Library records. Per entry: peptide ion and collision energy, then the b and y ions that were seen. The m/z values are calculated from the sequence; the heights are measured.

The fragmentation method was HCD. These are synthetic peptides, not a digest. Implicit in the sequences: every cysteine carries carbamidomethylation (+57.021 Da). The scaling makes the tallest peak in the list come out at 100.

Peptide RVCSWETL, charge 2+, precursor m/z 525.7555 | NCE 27
132.102 23 y1
233.150 54 y2
256.177 2 b2
345.163 8 b5^2
362.192 2 y3
409.684 4 b6^2
416.207 8 b3
460.208 11 b7^2
503.239 12 b4
689.319 41 b5
818.361 100 b6
919.409 33 b7

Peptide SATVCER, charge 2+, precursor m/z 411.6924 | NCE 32
159.076 29 b2
175.119 26 y1
260.124 7 b3
282.134 7 y4^2
304.162 9 y2
464.192 100 y3
563.261 59 y4
664.308 96 y5
735.345 7 y6

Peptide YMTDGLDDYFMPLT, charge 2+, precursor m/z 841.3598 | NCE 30
120.066 5 y1
233.150 13 y2
295.111 8 b2
330.202 100 y3
461.243 12 y4
511.186 3 b4
911.345 9 b8
1074.408 11 b9
1221.477 14 b10

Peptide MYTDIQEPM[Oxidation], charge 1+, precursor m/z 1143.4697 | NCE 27
166.053 13 y1
263.106 100 y2
295.111 8 b2
392.149 6 y3
396.159 4 b3
511.186 29 b4
520.207 11 y4
624.270 19 b5
633.291 2 y5
748.318 1 y6
752.328 15 b6
849.366 1 y7
881.371 39 b7
978.424 1 b8

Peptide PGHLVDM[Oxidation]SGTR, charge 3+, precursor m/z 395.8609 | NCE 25
155.081 7 b2
175.119 9 y1
203.116 4 b4^2
252.650 17 b5^2
276.167 9 y2
284.131 12 y5^2
292.140 48 b3
310.164 64 b6^2
333.188 53 y3
341.645 11 y6^2
383.681 20 b7^2
391.179 11 y7^2
405.224 63 b4
420.220 100 y4
504.293 15 b5
516.251 5 y9^2
544.761 8 y10^2
567.255 26 y5
619.320 35 b6
682.282 44 y6

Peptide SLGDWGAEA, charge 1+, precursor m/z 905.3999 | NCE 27
201.123 15 b2
219.098 5 y2
258.145 4 b3
290.135 7 y3
347.156 9 y4
373.172 58 b4
533.235 57 y5
559.251 69 b5
616.273 60 b6
648.262 6 y6
687.310 100 b7
705.284 20 y7
816.352 85 b8
818.368 3 y8

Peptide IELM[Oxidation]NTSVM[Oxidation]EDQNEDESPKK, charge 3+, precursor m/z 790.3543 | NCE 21
147.113 3 y1
243.134 100 b2
356.218 21 b3
372.261 7 y3
459.293 6 y4
473.727 3 y8^2
503.253 13 b4
537.757 8 y9^2
588.335 4 y5
595.270 4 y10^2
617.296 5 b5
659.792 5 y11^2
703.362 6 y6
718.344 5 b6
733.309 11 y12^2
782.843 7 y13^2
805.376 2 b7
826.359 28 y14^2
832.405 4 y7
876.883 13 y15^2
904.444 4 b8
933.905 42 y16^2
946.448 6 y8
1007.422 42 y17^2
1051.480 3 b9
1063.964 91 y18^2
1074.506 3 y9
1128.486 16 y19^2
1189.533 2 y10
1295.549 2 b11
1318.576 2 y11
1465.611 2 y12

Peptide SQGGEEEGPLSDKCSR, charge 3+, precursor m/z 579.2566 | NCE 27
175.119 1 y1
216.098 23 b2
262.151 1 y2
273.119 3 b3
275.642 1 y4^2
330.141 1 b4
333.155 1 y5^2
376.671 1 y6^2
422.182 1 y3
433.213 1 y7^2
459.183 1 b5
481.740 2 y8^2
510.251 8 y9^2
574.772 6 y10^2
588.226 1 b6
639.293 8 y11^2
665.304 1 y5
703.814 3 y12^2
717.269 1 b7
732.325 10 y13^2
752.336 4 y6
760.836 100 y14^2
774.290 1 b8
824.865 1 y15^2
865.420 1 y7
962.472 1 y8
1019.494 2 y9
1148.536 1 y10
1277.579 1 y11

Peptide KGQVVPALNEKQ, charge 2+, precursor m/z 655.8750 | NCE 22
147.076 20 y1
186.124 2 b2
275.171 19 y2
314.182 3 b3
404.214 6 y3
413.251 16 b4
454.272 2 b9^2
512.319 100 b5
518.257 7 y4
518.793 5 b10^2
563.317 2 y10^2
582.840 16 b11^2
609.372 3 b6
631.341 5 y5
680.409 9 b7
702.378 3 y6
793.493 18 b8
799.431 79 y7
898.499 13 y8
907.536 13 b9
997.568 5 y9
1036.579 44 b10
1125.626 2 y10
1164.674 20 b11
1182.648 15 y11